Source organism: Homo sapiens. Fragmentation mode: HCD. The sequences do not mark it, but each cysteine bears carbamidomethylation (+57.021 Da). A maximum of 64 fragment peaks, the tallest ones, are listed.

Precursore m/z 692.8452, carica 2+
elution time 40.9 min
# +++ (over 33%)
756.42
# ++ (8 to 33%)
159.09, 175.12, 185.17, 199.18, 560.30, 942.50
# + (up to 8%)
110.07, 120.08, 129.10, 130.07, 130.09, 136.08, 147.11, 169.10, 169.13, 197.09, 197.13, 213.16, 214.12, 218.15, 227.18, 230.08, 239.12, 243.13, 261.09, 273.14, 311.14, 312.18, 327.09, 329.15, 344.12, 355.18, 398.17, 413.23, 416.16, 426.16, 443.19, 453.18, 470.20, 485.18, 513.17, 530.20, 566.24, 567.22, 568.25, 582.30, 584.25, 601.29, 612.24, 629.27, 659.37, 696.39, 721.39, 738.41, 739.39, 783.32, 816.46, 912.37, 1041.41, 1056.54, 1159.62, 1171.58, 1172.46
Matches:
1. VNDNWPVFTHR [high]
Chemical formula: C63H89N19O17; Theoretical neutral mass: 1383.6684 Da; Mass error: +5.4 ppm; Intensity explained: 67%; Cleavages seen: 9 of 10; Taxon: Homo sapiens; Stretches of unproven order: V1-N2
Ion assignments: 110.07 -> imm. H, 120.08 -> imm. F, 159.09 -> imm. W, 169.13 -> PV-CO internal, 175.12 -> y(1), 197.09 -> b(2)-NH3, 197.13 -> PV internal, 214.12 -> b(2), 230.08 -> ND internal, 239.12 -> TH internal, 311.14 -> b(3)-H2O, 312.18 -> y(2), 329.15 -> b(3), 344.12 -> NDN internal, 413.23 -> y(3), 416.16 -> DNW internal, 426.16 -> b(4)-NH3, 443.19 -> b(4), 530.20 -> NDNW internal, 560.30 -> y(4), 612.24 -> b(5)-NH3, 629.27 -> b(5), 659.37 -> y(5), 738.41 -> y(6)-H2O, 739.39 -> y(6)-NH3, 756.42 -> y(6), 942.50 -> y(7), 1056.54 -> y(8), 1171.58 -> y(9)